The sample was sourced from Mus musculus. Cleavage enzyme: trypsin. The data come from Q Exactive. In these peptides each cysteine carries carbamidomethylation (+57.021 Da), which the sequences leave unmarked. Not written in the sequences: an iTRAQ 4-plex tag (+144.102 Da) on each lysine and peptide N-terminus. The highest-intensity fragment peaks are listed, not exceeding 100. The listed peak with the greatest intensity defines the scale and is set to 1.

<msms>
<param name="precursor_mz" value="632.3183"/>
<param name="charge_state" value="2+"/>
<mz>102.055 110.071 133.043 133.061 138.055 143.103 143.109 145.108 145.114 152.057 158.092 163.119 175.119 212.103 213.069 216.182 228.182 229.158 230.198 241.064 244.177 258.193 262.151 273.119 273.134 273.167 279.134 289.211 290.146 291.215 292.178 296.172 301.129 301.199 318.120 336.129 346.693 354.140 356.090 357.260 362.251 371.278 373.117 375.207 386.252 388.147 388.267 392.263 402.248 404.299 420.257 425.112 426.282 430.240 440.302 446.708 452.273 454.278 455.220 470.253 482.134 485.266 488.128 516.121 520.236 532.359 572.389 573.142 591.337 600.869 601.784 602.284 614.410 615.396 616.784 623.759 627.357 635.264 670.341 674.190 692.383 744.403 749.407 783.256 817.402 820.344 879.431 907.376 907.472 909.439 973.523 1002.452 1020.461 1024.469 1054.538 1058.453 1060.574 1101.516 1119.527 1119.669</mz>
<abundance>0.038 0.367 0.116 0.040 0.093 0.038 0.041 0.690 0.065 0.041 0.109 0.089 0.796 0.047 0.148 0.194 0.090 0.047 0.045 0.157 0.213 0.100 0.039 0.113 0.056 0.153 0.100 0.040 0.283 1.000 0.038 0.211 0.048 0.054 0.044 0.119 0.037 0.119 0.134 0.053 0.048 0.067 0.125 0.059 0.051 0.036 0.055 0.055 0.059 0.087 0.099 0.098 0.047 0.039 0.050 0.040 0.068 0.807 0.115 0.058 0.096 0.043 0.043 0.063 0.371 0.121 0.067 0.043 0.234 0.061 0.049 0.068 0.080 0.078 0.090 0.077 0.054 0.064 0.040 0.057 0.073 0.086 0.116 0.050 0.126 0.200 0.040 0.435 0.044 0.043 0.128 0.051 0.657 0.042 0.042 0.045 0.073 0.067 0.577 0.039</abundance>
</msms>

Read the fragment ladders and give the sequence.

Precursor m/z = 632.3183, charge = 2+, neutral mass = 1262.622 Da.

From the C-terminus, the y series, with water plus one proton (19.018) as its origin:
y1 175.119: +156.101 = R
y2 290.146: +115.027 = D
y4 520.236: +230.090 = possibly E + T, or M + V
y5 635.264: +115.028 = D
y7 820.344: +185.080 = possibly A + N, or G + Q
y8 907.376: +87.032 = S
y9 1020.461: +113.085 = L/I
From the final y ion to the full peptide (MH+): 243.17 = V with the terminal +144.10

b ladder, read from the N-terminal end, beginning with a proton (1.007):
b1 244.177: +243.170 = V with the terminal +144.10
b2 357.260: +113.083 = L/I
b? 744.403: +387.143 = an unresolved gap

Together the steps give VLS[gap 185.080]D[gap 230.090]DR, with each open stretch written as its mass. Mass does not tell L from I, so L stands for either.

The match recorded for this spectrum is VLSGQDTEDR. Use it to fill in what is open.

185.080 Da is GQ, whose residues add up to 185.080.
230.090 Da is TE, whose residues add up to 230.090.
Calculated mass 1262.622 Da; observed 1262.622 Da.

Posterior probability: 0.99
Assignments:
| m/z | ion |
|---|---|
| 102.055 | immonium E |
| 145.108 | whole tag |
| 158.092 | y_1-NH3 |
| 175.119 | y_1 |
| 216.182 | a_1 |
| 244.177 | b_1 |
| 273.119 | y_2-NH3 |
| 290.146 | y_2 |
| 357.260 | b_2 |
| 388.147 | int. SGQD |
| 426.282 | b_3-H2O |
| 520.236 | y_4 |
| 635.264 | y_5 |
| 744.403 | b_6 |
| 820.344 | y_7 |
| 907.376 | y_8 |
| 1002.452 | y_9-H2O |
| 1020.461 | y_9 |